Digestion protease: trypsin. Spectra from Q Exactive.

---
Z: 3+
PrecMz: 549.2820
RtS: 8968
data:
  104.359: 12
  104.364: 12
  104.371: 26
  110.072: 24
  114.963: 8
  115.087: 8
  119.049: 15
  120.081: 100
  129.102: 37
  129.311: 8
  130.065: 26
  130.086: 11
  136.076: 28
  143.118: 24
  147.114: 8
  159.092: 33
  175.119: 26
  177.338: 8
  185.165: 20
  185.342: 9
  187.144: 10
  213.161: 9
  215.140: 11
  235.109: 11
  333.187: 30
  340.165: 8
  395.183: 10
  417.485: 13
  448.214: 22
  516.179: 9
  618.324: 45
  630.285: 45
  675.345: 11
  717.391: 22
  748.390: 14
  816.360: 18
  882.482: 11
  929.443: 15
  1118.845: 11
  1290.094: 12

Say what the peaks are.
630.29 -> b6, 618.32 -> y6, 159.09 -> imm(W), 333.19 -> y3, 175.12 -> y1, 448.21 -> y4, 717.39 -> y7, 816.36 -> b7, 929.44 -> b8

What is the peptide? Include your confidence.
1) SRAEADWLVGIN[Deamidated]GTR | 99%